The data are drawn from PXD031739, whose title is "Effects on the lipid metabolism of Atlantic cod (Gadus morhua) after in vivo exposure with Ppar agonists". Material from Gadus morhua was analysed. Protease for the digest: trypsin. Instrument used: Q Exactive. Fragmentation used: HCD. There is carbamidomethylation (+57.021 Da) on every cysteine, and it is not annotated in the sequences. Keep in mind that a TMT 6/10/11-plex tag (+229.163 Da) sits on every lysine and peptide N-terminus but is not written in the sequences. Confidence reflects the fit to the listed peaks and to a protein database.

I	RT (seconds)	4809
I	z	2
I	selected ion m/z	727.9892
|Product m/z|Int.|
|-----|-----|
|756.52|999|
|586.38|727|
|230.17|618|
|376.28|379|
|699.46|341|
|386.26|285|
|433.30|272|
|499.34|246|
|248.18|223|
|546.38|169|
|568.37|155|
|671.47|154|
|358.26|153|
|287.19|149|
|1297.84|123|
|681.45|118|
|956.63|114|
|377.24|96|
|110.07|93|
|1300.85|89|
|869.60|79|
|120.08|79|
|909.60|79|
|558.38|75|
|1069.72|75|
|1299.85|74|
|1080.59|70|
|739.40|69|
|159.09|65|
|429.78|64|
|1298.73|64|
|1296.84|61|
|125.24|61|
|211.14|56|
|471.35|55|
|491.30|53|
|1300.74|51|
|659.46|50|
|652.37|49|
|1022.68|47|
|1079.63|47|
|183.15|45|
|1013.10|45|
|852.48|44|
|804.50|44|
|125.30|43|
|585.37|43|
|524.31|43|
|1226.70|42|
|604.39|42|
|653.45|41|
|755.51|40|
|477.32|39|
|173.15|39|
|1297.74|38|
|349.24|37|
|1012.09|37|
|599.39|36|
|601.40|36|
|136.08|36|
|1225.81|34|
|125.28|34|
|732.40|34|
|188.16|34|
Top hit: GVLSIPLLGK 0.99
Mods: only the fixed ones | Molecular formula: C63[13C]8H125N13[15N]2O16 | Theoretical neutral mass: 1453.9638 Da | Precursor mass error: +0.0 ppm | Cleavages seen: 9 of 9 | Observed mass: 1453.964 Da
Fragment matches: 756.52 is y5; 586.38 is b4; 230.17 is whole tag; 376.28 is y1; 699.46 is b5; 386.26 is b2; 433.30 is y2; 499.34 is b3; 546.38 is y3; 568.37 is b4-H2O; 671.47 is a5; 358.26 is a2; 287.19 is b1; 681.45 is b5-H2O; 956.63 is y7; 869.60 is y6; 909.60 is b7; 558.38 is a4; 1069.72 is y8; 211.14 is IP internal; 471.35 is a3; 659.46 is y4; 1022.68 is b8; 183.15 is IP-CO internal